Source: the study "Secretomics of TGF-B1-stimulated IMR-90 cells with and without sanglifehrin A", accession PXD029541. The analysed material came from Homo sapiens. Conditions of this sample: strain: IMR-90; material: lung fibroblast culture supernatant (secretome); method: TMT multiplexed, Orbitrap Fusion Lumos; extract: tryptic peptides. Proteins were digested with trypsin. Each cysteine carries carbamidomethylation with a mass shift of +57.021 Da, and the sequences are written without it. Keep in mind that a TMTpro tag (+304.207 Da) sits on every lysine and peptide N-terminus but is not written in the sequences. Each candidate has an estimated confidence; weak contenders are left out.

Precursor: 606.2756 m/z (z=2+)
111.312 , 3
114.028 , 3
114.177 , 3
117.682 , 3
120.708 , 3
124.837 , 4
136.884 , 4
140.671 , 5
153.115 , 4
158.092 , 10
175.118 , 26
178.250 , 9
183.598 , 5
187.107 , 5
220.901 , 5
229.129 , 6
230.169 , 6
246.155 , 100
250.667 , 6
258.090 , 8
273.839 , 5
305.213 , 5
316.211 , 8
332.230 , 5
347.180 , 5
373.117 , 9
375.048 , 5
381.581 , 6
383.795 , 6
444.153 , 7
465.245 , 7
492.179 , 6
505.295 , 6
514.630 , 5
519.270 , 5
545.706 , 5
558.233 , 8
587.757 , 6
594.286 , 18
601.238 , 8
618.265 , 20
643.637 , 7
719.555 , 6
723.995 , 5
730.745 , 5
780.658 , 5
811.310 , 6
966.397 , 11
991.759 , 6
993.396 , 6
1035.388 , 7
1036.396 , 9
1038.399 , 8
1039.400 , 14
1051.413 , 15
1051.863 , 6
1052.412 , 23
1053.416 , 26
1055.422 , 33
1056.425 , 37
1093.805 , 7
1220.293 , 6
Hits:
  CEPCDAR | 0.85
  anything else | 0.15
Calculated monoisotopic mass: 1210.5395 Da; Explained intensity: 37%; Bond coverage: 4 of 6; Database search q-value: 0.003; Protein: Insulin-like growth factor-binding protein 3 (IGFBP3, P17936); Taxon: Homo sapiens
Assigned peaks: {"y1-NH3": 158.092, "y1": 175.118, "y2-NH3": 229.129, "y2": 246.155, "whole tag": 305.213, "internal PCD": 373.117, "internal PCDA": 444.153, "b1": 465.245, "b2": 594.286, "y5-NH3": 601.238, "y5": 618.265, "b5": 966.397}